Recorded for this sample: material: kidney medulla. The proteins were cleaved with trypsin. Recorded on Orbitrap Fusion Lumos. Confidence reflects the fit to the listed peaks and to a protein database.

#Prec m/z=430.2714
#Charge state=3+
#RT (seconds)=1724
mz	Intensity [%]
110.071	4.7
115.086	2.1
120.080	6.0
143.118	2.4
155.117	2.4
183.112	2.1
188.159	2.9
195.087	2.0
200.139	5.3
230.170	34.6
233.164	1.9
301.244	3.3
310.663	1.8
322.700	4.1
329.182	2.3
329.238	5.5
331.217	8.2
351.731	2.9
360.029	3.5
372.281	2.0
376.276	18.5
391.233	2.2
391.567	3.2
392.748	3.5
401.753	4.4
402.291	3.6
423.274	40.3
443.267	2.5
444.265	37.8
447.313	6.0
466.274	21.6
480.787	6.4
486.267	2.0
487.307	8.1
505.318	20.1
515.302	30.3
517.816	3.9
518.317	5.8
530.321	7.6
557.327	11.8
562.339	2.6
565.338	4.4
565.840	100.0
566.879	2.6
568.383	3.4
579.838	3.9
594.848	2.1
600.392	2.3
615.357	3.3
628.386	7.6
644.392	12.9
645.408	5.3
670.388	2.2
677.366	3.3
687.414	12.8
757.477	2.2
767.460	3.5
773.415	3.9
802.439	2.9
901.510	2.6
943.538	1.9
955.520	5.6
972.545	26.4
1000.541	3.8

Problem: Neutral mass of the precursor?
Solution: Mass (neutral) 1287.792 Da, computed as (m/z − 1.00728) × 3.

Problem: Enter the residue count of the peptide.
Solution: Residue count: 7.

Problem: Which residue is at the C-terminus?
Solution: Lysine (K)

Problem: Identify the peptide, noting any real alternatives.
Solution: (tmt)-VDALREK(tmt)
Estimated confidence: very high, 99%

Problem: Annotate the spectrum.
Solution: tag ion (230.17), a1 (301.24), y3-NH3++ (322.70), b1 (329.24), y3++ (331.22), y1 (376.28), b5++ (392.75), y5++ (423.27), b2 (444.27), y6++ (480.79), a3 (487.31), y2 (505.32), b3 (515.30), a4 (600.39), b4 (628.39), y3-NH3 (644.39), y4-NH3 (757.48), b5-NH3 (767.46), y6-NH3 (943.54)

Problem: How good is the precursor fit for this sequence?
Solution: Theory gives m/z 430.2712; the error is then +0.6 ppm.

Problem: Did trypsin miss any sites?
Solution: 1 missed, following R5.

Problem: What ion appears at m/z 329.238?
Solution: Identity of m/z 329.238: b1 - the first residue (V), charge 1+.

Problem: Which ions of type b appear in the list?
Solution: b1, b2, b3, b4 and b5.